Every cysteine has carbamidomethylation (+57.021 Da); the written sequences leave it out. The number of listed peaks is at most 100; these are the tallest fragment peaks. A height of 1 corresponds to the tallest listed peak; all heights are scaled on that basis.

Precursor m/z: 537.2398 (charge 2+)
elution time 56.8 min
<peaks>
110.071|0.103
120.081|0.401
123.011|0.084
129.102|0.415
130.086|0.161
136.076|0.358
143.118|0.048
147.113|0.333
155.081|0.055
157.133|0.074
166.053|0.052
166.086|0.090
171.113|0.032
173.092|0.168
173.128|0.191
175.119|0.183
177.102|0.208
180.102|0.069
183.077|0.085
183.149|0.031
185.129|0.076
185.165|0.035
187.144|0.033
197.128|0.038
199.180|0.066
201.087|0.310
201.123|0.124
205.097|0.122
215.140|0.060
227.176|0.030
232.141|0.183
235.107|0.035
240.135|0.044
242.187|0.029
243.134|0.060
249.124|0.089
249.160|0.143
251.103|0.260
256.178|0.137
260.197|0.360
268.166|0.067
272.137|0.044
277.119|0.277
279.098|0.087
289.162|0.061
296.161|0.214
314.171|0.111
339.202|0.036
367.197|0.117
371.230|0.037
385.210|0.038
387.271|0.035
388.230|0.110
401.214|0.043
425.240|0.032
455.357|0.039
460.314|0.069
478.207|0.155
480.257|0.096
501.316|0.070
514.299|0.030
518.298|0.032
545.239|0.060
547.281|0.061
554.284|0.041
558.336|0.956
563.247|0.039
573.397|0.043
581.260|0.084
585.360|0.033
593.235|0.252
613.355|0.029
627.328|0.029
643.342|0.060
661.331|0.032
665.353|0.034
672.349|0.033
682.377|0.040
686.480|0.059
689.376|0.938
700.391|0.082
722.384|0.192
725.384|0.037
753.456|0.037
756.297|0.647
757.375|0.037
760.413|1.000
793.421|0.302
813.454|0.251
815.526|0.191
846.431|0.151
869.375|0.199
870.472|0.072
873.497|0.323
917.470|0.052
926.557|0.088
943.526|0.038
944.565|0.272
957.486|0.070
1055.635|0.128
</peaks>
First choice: GFIYDMDGR, 99%
PTMs: none
Elemental formula: C47H68N12O15S
Mass error: +0.2 ppm
Matched intensity: 19%
Bonds covered: 6 of 8
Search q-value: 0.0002
Neutral mass: 1072.465 Da
Peptide ends: one end was not made by the enzyme
Residues the ladder does not order: G1-F2, M6-D7
Fragment annotation:
120.081: imm. F
136.076: imm. Y
175.119: y1
177.102: a2
205.097: b2
232.141: y2
478.207: y4
593.235: y5
756.297: y6
869.375: y7

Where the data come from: Digestion of the proteins employed trypsin. The spectra were recorded on Orbitrap Exploris 480.